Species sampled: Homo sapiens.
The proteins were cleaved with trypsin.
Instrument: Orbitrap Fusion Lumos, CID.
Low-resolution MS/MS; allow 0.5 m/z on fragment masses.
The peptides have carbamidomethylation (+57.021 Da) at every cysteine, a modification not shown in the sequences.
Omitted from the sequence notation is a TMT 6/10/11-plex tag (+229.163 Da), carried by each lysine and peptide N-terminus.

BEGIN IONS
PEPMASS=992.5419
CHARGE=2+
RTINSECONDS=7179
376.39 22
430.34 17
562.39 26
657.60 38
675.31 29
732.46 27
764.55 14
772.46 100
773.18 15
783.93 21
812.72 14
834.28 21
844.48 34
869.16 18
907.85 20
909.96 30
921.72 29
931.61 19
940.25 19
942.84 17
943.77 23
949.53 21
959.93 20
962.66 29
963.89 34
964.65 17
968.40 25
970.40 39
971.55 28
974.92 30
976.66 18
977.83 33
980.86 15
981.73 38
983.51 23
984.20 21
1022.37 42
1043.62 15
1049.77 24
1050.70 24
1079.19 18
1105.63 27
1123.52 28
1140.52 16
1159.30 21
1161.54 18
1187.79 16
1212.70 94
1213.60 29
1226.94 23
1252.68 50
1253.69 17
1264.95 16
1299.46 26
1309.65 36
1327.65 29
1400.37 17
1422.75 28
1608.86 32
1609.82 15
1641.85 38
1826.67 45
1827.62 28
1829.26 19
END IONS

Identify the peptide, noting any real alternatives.
LSVQDYSTEGLWK [confident, 99%]

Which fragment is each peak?
376.39 -> y1; 430.34 -> b2; 562.39 -> y2; 675.31 -> y3; 732.46 -> y4; 772.46 -> b5; 844.48 -> y5-NH3; 962.66 -> y6; 983.51 -> precursor-H2O 2+; 1105.63 -> b8-H2O; 1123.52 -> b8; 1212.70 -> y8; 1213.60 -> y8 13C; 1252.68 -> b9; 1253.69 -> b9 13C; 1309.65 -> b10; 1327.65 -> y9; 1422.75 -> b11; 1608.86 -> b12; 1609.82 -> b12 13C; 1641.85 -> y12

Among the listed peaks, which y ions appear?
y1, y2, y3, y4, y6, y8, y9 and y12.

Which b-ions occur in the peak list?
b2, b5, b8, b9, b10, b11 and b12.